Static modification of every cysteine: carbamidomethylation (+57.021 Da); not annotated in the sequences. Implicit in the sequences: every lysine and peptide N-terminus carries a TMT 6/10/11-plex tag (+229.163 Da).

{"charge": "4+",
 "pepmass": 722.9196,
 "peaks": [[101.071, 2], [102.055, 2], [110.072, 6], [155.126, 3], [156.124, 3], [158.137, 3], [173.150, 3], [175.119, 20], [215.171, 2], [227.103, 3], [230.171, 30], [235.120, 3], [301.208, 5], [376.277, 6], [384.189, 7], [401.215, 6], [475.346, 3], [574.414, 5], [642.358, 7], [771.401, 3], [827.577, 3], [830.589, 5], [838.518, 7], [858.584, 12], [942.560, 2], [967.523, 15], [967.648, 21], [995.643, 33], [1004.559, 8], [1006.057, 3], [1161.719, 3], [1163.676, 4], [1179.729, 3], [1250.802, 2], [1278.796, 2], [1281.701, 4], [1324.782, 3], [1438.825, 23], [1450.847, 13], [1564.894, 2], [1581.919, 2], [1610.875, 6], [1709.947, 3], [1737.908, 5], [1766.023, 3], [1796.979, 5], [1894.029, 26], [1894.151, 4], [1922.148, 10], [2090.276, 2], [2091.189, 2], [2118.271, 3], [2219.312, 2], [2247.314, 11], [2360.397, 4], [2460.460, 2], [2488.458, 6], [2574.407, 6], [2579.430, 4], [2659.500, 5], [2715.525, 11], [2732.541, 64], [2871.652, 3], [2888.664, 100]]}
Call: ALSKHPSVGDNKPVELQPER (99%)
Chemical formula: C119[13C]12H217N32[15N]3O37 | Calculated monoisotopic mass: 2887.6488 Da | Mass error: +0.2 ppm | Explained intensity: 72% | Cleavages seen: 14 of 19 | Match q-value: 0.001 | Organism: Homo sapiens | Measured neutral mass: 2887.649 Da | Residues whose order the peaks leave open: L2-K4, G9-D10, P13-V14, P18-E19
Fragment assignments: imm Q at 101.071 | imm E at 102.055 | imm H at 110.072 | y1 at 175.119 | internal PE at 227.103 | intact tag at 230.171 | internal HP at 235.120 | b1 at 301.208 | y3-NH3 at 384.189 | y3 at 401.215 | y5 at 642.358 | y6 at 771.401 | a4 at 830.589 | b4 at 858.584 | y8 at 967.523 | a5 at 967.648 | b5 at 995.643 | b7-H2O at 1161.719 | b7 at 1179.729 | a8 at 1250.802 | b8 at 1278.796 | y9 at 1324.782 | y10 at 1438.825 | b10 at 1450.847 | b11 at 1564.894 | y12 at 1610.875 | y13 at 1709.947 | y14 at 1796.979 | y15 at 1894.029 | a12 at 1894.151 | b12 at 1922.148 | a14 at 2090.276 | b14 at 2118.271 | a15 at 2219.312 | b15 at 2247.314 | b16 at 2360.397 | a17 at 2460.460 | b17 at 2488.458 | precursor at 2888.664

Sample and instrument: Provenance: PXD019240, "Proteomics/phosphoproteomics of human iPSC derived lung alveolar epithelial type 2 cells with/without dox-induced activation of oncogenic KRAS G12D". Species of origin: Homo sapiens. Proteolysis: trypsin. Acquired on Q Exactive HF-X. The peak lists were processed by MaxQuant, which moves fragments of known charge to their 1+ m/z.